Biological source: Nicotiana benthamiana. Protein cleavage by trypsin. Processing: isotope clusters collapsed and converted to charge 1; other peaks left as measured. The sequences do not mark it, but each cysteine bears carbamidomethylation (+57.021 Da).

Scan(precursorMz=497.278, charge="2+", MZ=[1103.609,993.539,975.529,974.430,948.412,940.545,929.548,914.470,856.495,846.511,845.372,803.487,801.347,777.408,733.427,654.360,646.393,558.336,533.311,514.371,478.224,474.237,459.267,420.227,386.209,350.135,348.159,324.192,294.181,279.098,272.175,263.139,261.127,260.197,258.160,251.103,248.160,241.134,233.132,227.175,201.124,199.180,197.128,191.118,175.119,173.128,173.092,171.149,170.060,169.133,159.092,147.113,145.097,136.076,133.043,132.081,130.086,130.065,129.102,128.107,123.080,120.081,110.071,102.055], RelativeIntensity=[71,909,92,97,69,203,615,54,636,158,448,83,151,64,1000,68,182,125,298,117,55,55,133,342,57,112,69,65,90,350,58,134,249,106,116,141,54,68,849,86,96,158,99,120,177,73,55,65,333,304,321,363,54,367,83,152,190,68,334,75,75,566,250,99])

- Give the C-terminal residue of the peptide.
  It is lysine (K).

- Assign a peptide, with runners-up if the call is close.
  M[Oxidation]LSLLCLK [0.99]

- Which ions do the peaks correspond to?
  147.113 y1; 260.197 y2; 420.227 y3; 533.311 y4; 646.393 y5; 733.427 y6; 846.511 y7; 261.127 b2; 348.159 b3; 129.102 y1-H2O; 130.086 y1-NH3; 197.128 b2-CH4SO; 233.132 a2; 474.237 int SLLC; 133.043 imm C(cam)

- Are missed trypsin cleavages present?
  Missed cleavages: none.

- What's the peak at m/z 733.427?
  m/z 733.427 is y6: the last 6 residues (SLLCLK), charge 1+.

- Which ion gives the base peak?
  The peak at m/z 733.427 belongs to y6, i.e. the last 6 residues (SLLCLK), charge 1+.